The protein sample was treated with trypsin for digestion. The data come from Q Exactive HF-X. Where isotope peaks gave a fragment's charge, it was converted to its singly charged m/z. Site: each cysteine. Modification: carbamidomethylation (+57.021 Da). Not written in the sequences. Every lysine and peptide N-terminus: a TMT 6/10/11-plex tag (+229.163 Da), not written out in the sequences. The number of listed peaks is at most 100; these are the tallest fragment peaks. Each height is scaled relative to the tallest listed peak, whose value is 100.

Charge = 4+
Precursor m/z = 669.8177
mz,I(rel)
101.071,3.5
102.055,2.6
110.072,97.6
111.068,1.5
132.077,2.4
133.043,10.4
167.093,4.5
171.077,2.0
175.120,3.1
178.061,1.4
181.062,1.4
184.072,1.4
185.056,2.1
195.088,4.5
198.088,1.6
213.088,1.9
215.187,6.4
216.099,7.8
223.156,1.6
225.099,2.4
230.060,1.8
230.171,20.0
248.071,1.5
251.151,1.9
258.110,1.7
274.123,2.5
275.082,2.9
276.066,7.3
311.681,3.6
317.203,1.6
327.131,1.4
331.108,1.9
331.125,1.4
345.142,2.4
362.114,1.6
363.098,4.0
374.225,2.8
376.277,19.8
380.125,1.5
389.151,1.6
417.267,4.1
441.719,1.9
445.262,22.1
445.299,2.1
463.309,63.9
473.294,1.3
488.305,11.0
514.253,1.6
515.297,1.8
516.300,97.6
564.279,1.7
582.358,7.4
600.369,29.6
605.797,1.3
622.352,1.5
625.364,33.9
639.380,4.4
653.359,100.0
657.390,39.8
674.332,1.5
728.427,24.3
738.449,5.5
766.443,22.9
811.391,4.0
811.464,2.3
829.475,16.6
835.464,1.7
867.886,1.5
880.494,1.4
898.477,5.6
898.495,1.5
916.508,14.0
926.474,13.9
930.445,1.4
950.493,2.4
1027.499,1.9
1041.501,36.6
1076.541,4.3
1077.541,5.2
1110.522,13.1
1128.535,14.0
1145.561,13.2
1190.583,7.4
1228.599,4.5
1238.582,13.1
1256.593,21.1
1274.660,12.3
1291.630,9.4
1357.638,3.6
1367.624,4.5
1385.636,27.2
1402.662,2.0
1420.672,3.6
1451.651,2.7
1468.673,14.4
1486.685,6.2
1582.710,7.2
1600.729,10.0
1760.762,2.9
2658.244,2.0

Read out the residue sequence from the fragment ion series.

The precursor sits at m/z 669.8177 with charge 4+, so the neutral mass is 2675.242 Da.

Reading the y ions from the C-terminus, with water plus a proton (19.018) as the start:
y1 376.277: +357.259 = K(+229.16)
y2 463.309: +87.032 = S
y3 600.369: +137.060 = H
y4 657.390: +57.021 = G
y5 728.427: +71.037 = A
y6 829.475: +101.048 = T
y7 916.508: +87.033 = S
y8 1076.541: +160.033 = C(+57.02)
y9 1190.583: +114.042 = N
y10 1291.630: +101.047 = T
y11 1420.672: +129.042 = E
Difference between MH+ and the last y ion: 1255.58 = an unresolved gap

From a start of one proton (1.007), the b ions read from the N-terminal end:
b1 317.203: +316.196 = S with the terminal +229.16
b2 374.225: +57.022 = G
b3 445.262: +71.037 = A
b4 516.300: +71.038 = A
b5 653.359: +137.059 = H
b6 766.443: +113.084 = L/I
b7 926.474: +160.031 = C(+57.02)
b8 1041.501: +115.027 = D
b9 1128.535: +87.034 = S
b10 1256.593: +128.058 = Q
b11 1385.636: +129.043 = E
b12 1486.685: +101.049 = T
b13 1600.729: +114.044 = N
b14 1760.762: +160.033 = C(+57.02)

The assignment is SGAAHLCDSQETNCSTAGHSK, and calculation gives its mass as 2675.243 Da. Caveat: nothing in these steps tells L from I.

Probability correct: 0.99
Peak annotations: {"b5": 653.359, "imm(H)": 110.072, "b4": 516.300, "y2": 463.309, "y4": 657.390, "b8": 1041.501, "a5": 625.364, "y3": 600.369, "b11": 1385.636, "y5": 728.427, "b6": 766.443, "b3": 445.262, "b10": 1256.593, "whole tag": 230.171, "y1": 376.277, "y6": 829.475, "b12-H2O": 1468.673, "y7": 916.508, "b9": 1128.535, "b7": 926.474, "b9-H2O": 1110.522, "b10-H2O": 1238.582, "a4": 488.305, "imm(C(cam))": 133.043, "b13": 1600.729, "y10": 1291.630, "int(SQ)": 216.099, "y9": 1190.583, "y3-H2O": 582.358, "int(CD)": 276.066, "b13-H2O": 1582.710, "b12": 1486.685, "a7": 898.477, "a6": 738.449, "y8 13C": 1077.541, "b11-H2O": 1367.624, "a10": 1228.599, "int(GH-CO)": 167.093, "int(GH)": 195.088, "y4-H2O": 639.380, "y8": 1076.541, "a3": 417.267, "int(CDS)": 363.098, "a11": 1357.638, "y11": 1420.672, "imm(Q)": 101.071, "int(NC)": 275.082, "b14": 1760.762, "b2": 374.225, "imm(E)": 102.055, "int(LC)": 274.123, "int(SQE)": 345.142, "int(HS)": 225.099, "y6-H2O": 811.464, "y2-H2O": 445.299, "y11-H2O": 1402.662, "int(HL)": 251.151, "int(CS-H2O)": 230.060, "int(QE)": 258.110, "int(LCD)": 389.151, "b1": 317.203, "int(HL-CO)": 223.156, "int(NCS)": 362.114, "int(SQ-H2O)": 198.088, "y7-H2O": 898.495, "int(CS)": 248.071, "int(SQE-H2O)": 327.131, "int(DSQ)": 331.125}